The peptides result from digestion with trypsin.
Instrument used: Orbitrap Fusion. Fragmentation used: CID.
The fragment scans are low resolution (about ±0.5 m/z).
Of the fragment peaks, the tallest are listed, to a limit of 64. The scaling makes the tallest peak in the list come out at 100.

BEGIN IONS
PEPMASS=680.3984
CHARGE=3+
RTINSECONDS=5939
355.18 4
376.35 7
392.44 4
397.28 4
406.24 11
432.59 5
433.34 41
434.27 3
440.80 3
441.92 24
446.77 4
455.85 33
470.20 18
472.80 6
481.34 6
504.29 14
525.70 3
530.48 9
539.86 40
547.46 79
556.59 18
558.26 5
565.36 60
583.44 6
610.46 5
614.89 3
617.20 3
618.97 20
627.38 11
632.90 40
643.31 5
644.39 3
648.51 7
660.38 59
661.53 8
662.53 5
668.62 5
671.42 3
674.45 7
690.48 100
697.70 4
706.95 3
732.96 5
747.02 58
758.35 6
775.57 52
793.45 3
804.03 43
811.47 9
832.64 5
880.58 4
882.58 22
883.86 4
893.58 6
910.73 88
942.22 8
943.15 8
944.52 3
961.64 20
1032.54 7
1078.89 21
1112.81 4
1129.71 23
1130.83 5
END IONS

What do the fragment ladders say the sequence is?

From precursor m/z 680.3984 and charge 3+, the neutral mass comes to 2038.173 Da.

y series from the C-terminal end, starting value H2O + H+ (19.018):
y1 376.35: +357.33 = K(+229.16)
y2 433.34: +56.99 = G
y3 547.46: +114.12 = N
y4 660.38: +112.92 = L/I
y5 775.57: +115.19 = D
y6 961.64: +186.07 = W
y7 1032.54: +70.90 = A
y8 1129.71: +97.17 = P
Subtract the last y ion from the whole peptide (MH+): 909.47 = a gap of unknown composition

b ladder as read from the N-terminus, with a proton (1.007) as the base:
b? 627.38: +626.37 = a gap of unknown composition
b? 811.47: +184.09 = perhaps A + L/I, or P + S (order unknown)
b? 910.73: +99.26 = V
b? 1078.89: +168.16 = perhaps A + P (order unknown)

What the steps support is {626.37}{184.09}VPAWDLNGK[+229.1629]; they leave the rest open. Leu and Ile weigh the same, so both are written L.

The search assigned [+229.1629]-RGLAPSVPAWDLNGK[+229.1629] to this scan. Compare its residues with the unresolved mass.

626.37 Da is [+229.1629]-RGLA, whose residues add up to 626.407.
184.09 Da is PS, whose residues add up to 184.085.
Its calculated mass is 2038.173 Da, and the precursor gives 2038.173.

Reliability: very strong, 99%
Fragment matches: 376.35: y(1), 406.24: b(6)++, 433.34: y(2), 434.27: y(2) isotope, 455.85: b(7)++, 504.29: b(8)++, 530.48: y(3)-NH3, 539.86: b(9)++, 547.46: y(3), 556.59: b(3) or y(8)-H2O++, 565.36: y(8)++, 610.46: b(4)-NH3, 614.89: y(9)++, 627.38: b(4), 632.90: b(10)++, 660.38: y(4), 661.53: y(4) isotope, 690.48: b(11)++, 706.95: y(11)++, 747.02: b(12)++, 775.57: y(5), 804.03: b(13)++, 811.47: b(6), 832.64: b(14)++, 910.73: b(7), 961.64: y(6), 1032.54: y(7), 1078.89: b(9), 1129.71: y(8), 1130.83: y(8) isotope